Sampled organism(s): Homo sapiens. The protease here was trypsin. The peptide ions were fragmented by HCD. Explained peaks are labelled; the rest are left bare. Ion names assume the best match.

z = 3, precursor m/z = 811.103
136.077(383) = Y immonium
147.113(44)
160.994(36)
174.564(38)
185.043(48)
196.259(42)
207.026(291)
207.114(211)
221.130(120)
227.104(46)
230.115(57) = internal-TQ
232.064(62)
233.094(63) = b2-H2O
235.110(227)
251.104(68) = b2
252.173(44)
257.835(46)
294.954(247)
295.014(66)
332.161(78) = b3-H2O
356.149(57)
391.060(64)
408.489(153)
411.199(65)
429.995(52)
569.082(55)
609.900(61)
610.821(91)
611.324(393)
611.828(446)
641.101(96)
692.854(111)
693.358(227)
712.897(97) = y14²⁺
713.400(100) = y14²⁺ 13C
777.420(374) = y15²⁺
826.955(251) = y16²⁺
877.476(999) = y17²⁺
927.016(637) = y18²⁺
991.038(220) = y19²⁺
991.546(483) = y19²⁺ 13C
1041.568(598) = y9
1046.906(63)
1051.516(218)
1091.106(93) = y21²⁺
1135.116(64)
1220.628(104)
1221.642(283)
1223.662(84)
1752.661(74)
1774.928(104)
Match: YSVTQVTVEAVAAAGSPPRFPQR
Est. probability: 90%
Calculated mass: 2430.2656 Da | Share of listed intensity explained: 50% | Bond coverage: 8 of 22 | Protein: Cadherin-related family member 5 (CDHR5, Q9HBB8) | Protein positions: 335-357 | Order taken from the database: Y1-S2, V3-T4, A10-A14, G15-R23